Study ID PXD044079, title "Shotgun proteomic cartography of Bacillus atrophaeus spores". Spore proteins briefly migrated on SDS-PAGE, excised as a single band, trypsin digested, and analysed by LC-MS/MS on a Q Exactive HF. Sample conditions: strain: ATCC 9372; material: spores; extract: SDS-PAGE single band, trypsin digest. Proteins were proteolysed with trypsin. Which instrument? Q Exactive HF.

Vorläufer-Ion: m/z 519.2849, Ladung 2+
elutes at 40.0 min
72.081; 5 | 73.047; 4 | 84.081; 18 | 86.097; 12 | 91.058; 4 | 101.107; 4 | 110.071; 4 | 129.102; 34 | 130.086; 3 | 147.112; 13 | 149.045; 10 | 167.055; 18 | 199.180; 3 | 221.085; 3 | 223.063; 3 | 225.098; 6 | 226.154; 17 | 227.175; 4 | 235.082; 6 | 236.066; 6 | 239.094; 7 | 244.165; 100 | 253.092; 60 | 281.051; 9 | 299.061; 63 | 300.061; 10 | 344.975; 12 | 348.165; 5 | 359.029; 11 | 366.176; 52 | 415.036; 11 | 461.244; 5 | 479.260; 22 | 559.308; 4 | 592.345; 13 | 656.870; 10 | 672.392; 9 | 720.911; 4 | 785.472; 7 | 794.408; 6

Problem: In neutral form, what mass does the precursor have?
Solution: From (m/z − 1.00728) × 2 we get 1036.555 Da.

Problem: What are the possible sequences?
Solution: DHIIISDPK (very high)

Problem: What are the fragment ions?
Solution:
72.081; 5 ? | 73.047; 4 ? | 84.081; 18 imm. K-NH3 | 86.097; 12 imm. L/I | 91.058; 4 ? | 101.107; 4 imm. K | 110.071; 4 imm. H | 129.102; 34 y(1)-H2O | 130.086; 3 y(1)-NH3 | 147.112; 13 y(1) | 149.045; 10 ? | 167.055; 18 ? | 199.180; 3 II-CO internal | 221.085; 3 ? | 223.063; 3 ? | 225.098; 6 a(2) | 226.154; 17 y(2)-H2O | 227.175; 4 II internal | 235.082; 6 b(2)-H2O | 236.066; 6 ? | 239.094; 7 ? | 244.165; 100 y(2) | 253.092; 60 b(2) | 281.051; 9 ? | 299.061; 63 ? | 300.061; 10 ? | 344.975; 12 ? | 348.165; 5 b(3)-H2O | 359.029; 11 ? | 366.176; 52 b(3) | 415.036; 11 ? | 461.244; 5 ? | 479.260; 22 b(4) | 559.308; 4 y(5) | 592.345; 13 b(5) | 656.870; 10 ? | 672.392; 9 y(6) | 720.911; 4 ? | 785.472; 7 y(7) | 794.408; 6 b(7)

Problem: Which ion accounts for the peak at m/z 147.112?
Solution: The peak at m/z 147.112 comes from y(1), that is, the last residue (K), charge 1+.